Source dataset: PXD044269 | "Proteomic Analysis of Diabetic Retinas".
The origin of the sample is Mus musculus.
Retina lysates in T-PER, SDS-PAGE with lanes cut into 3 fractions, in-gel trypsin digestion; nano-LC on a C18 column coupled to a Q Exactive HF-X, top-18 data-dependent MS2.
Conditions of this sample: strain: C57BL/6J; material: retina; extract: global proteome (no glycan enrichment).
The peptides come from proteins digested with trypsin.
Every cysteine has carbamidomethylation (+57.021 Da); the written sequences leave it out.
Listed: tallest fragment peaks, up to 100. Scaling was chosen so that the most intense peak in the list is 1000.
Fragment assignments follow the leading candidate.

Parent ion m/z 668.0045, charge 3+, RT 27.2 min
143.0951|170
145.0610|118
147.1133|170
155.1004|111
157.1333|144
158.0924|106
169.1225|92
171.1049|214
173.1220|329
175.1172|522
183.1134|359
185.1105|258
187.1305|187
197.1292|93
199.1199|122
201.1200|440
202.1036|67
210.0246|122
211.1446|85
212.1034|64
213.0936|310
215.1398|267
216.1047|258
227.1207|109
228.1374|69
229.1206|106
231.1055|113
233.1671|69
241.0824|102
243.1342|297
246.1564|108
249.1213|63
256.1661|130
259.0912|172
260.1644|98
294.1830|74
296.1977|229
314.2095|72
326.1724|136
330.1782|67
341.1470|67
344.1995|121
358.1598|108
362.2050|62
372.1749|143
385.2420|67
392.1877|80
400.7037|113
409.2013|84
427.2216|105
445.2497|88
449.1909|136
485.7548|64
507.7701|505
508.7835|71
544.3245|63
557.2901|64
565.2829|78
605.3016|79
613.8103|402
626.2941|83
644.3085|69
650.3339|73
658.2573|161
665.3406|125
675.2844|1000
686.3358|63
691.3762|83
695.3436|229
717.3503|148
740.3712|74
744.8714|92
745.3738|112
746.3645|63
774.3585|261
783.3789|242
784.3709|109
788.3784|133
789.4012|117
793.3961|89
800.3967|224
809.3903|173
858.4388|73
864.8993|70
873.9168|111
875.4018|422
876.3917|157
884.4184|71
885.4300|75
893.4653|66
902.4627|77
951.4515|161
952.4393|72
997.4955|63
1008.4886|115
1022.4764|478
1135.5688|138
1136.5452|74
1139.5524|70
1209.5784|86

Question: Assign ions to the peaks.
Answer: 158.0924 = y1-NH3; 175.1172 = y1; 256.1661 = b3; 326.1724 = int. PDL; 358.1598 = int. EEV; 372.1749 = int. LEE; 392.1877 = y6-NH3++; 400.7037 = y6++; 427.2216 = int. PDLT; 507.7701 = y8++; 557.2901 = y4-NH3; 565.2829 = y9++; 605.3016 = y10-NH3++; 613.8103 = y10++; 686.3358 = y11-H2O++; 695.3436 = y11++; 744.8714 = y12++; 745.3738 = y12++ M+1; 783.3789 = y6-NH3; 800.3967 = y6; 809.3903 = y13++; 864.8993 = y14-H2O++; 873.9168 = y14++; 884.4184 = y7-NH3; 997.4955 = y8-NH3; 1209.5784 = y10-NH3

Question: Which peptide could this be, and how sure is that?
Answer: AALEEVYPDLTPEENRR - highly likely, 90%

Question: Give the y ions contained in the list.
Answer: y1, y6, y8, y9, y10, y11, y12, y13 and y14.

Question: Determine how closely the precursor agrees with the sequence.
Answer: Computed m/z 668.0007, giving +5.7 ppm error.

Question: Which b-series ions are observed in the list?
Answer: b3.